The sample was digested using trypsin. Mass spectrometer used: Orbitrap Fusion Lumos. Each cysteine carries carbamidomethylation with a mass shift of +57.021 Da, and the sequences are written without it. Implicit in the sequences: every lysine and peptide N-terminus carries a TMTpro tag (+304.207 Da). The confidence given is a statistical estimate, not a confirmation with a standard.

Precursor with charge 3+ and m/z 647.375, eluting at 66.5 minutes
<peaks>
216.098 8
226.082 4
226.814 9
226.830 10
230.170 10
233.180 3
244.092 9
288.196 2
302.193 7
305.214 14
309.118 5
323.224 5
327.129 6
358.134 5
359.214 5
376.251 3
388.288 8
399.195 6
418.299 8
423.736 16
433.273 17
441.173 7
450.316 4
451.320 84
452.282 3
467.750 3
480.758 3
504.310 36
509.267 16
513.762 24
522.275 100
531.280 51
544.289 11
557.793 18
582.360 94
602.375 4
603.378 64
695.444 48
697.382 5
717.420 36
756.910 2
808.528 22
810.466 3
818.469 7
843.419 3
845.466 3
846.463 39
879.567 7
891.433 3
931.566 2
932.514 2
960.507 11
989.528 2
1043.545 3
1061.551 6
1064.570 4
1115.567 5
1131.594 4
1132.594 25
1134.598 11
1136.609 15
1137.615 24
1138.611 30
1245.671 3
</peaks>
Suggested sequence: QAVNENTALLMK (confidence 0.99)
Modifications: only the fixed ones | Formula: C72[13C]14H148N18[15N]4O25S | Matched intensity: 55% | Bond coverage: 11 of 11 | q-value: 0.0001 | Measured neutral mass: 1939.103 Da | Order taken from the database: none
Ion assignments: 216.098 is int(NT); 226.082 is int(NE-18); 244.092 is int(NE); 305.214 is intact tag; 358.134 is int(NEN); 433.273 is b1; 451.320 is y1; 504.310 is b2; 582.360 is y2; 603.378 is b3; 695.444 is y3; 717.420 is b4; 808.528 is y4; 818.469 is a5; 846.463 is b5; 879.567 is y5; 932.514 is a6; 960.507 is b6; 1043.545 is b7-18; 1061.551 is b7; 1115.567 is b8-17; 1132.594 is b8; 1245.671 is b9